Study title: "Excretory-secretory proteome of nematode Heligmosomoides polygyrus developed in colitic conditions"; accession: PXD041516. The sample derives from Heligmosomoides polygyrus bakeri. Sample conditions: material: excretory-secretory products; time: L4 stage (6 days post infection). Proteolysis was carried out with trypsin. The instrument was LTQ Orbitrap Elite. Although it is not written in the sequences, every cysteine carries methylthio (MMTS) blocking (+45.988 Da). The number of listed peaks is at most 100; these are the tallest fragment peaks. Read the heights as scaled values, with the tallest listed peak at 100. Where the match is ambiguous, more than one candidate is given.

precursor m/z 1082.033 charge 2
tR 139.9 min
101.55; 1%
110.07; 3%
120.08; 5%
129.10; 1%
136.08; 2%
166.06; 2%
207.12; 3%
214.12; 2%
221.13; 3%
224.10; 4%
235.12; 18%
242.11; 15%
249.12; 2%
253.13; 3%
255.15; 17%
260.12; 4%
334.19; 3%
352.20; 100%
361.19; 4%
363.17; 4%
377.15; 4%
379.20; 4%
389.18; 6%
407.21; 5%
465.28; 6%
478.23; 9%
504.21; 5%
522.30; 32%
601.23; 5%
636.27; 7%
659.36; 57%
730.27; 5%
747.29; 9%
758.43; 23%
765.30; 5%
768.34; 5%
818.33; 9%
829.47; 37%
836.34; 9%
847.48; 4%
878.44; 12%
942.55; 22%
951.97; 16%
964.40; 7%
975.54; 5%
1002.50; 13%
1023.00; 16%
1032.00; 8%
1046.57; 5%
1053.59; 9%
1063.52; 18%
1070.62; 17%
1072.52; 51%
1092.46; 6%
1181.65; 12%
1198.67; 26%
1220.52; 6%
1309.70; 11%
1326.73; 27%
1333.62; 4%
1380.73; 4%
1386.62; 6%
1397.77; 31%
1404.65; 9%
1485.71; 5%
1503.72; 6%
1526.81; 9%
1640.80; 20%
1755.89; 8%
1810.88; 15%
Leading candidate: GTTFNDEAQQQLAKHGLPHA
Reliability: high
Also possible: none
Modifications: none
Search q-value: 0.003
Peak assignments: 110.07 -> imm. H; 120.08 -> imm. F; 242.11 -> b3-H2O; 260.12 -> b3; 389.18 -> b4-H2O; 504.21 -> b5-NH3; 636.27 -> b6; 747.29 -> b7-H2O; 765.30 -> b7; 818.33 -> b8-H2O; 836.34 -> b8; 964.40 -> b9; 1092.46 -> b10; 1220.52 -> b11; 1333.62 -> b12; 1386.62 -> b13-H2O; 1404.65 -> b13